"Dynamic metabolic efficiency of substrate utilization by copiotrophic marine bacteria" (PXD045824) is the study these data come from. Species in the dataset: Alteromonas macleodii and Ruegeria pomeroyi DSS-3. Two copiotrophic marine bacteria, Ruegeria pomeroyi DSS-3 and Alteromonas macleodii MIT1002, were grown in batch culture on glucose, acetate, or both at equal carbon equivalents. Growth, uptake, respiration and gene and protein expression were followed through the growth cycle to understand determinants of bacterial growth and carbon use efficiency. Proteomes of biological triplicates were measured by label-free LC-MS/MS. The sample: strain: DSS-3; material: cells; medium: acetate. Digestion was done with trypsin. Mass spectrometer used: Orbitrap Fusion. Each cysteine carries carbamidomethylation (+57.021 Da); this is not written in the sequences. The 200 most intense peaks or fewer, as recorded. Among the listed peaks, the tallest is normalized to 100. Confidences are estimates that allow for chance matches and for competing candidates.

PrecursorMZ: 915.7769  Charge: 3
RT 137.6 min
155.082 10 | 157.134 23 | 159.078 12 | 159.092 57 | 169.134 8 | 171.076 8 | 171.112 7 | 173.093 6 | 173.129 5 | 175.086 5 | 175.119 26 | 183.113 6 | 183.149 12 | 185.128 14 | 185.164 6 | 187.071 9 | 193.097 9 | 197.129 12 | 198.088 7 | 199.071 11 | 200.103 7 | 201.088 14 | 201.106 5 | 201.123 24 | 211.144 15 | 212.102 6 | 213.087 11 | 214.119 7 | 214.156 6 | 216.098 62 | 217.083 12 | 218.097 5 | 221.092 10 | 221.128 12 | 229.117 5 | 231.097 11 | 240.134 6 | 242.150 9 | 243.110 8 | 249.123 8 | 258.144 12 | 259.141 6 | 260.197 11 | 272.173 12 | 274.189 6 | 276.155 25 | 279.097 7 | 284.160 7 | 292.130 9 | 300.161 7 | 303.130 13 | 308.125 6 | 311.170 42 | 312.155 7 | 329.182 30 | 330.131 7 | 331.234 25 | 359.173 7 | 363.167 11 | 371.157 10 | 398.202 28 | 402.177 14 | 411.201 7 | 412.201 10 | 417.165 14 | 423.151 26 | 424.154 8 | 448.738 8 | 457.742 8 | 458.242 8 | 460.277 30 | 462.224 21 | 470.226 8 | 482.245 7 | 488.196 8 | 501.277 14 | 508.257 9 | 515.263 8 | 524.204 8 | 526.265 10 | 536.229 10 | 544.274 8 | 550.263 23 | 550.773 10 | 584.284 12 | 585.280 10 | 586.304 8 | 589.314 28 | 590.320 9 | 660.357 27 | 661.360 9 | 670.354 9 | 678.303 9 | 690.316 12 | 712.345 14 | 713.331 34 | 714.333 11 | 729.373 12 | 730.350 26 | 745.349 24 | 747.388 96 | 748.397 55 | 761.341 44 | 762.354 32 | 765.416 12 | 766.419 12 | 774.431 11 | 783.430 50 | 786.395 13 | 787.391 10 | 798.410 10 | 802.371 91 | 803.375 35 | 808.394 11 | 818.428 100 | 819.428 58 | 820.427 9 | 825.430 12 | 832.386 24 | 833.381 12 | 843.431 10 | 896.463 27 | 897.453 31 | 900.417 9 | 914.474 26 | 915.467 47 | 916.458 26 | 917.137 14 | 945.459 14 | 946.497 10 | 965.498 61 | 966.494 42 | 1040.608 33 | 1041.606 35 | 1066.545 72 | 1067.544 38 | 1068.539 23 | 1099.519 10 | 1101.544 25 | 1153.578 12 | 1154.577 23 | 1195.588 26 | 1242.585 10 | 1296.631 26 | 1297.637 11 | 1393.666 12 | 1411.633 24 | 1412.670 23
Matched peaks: 260.20: y2 +LK, 331.23: y3 +A, 460.28: y4 +E, 589.31: y5 +E, 660.36: y6 +A, 747.39: y7 +S, 818.43: y8 +A, 965.50: y9 +F, 1066.55: y10 +T, 1195.59: y11 +E, 1296.63: y12 +T, 1101.54: y20^2+, 216.10: b2 +QS, 329.18: b3 +I, 544.27: b5 +SQ, 730.35: b6 +W, 843.43: b7 +L, 729.37: y7-18, 1393.67: y13-18, 198.09: b2-18, 199.07: b2-17, 311.17: b3-18, 312.16: b3-17, 398.20: b4-18, 526.27: b5-18, 712.35: b6-18, 713.33: b6-17, 825.43: b7-18, 896.46: b8-18, 897.45: b8-17, 1154.58: b11-17, 157.13: internal LA-28, 159.08: internal AS, 173.09: internal AE-28, 173.13: internal SI-28, 183.11: internal SI-18, 185.13: internal LA, 193.10: internal GY-28, 201.09: internal AE, 201.12: internal SI, 213.09: internal TE-18, 217.08: internal DT, 221.09: internal GY, 221.13: internal TF-28, 231.10: internal TE, 240.13: internal LSG-18, 249.12: internal TF, 258.14: internal LSG, 279.10: internal YD, 308.13: internal SGY, 330.13: internal AEE, 402.18: internal SQW, 423.15: internal SGYD, 515.26: internal ISQW, 159.09: immonium W, 424.15: internal SGYD M+1, 590.32: y5 M+1, 661.36: y6 M+1, 714.33: b6-17 M+1, 748.40: y7 M+1, 819.43: y8 M+1, 820.43: y8 M+2, 966.49: y9 M+1, 1067.54: y10 M+1, 1068.54: y10 M+2, 1297.64: y12 M+1
Proposed peptide: QSISQWLALSGYDTETFASAEEALK
Confidence in the match: 0.99
Molecular formula: C122H185N29O43
Error: -3.4 ppm
Share of listed intensity explained: 56%
Backbone bonds with an ion: 16 of 24
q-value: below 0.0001
Protein match: C4-dicarboxylate transport transcriptional regulatory protein DctD (dctD-1, Q5LS76)
Taxon: Ruegeria pomeroyi
Precursor neutral mass: 2744.309 Da
Order not shown by the fragments: Q1-S2, S4-Q5, A8-D13, L24-K25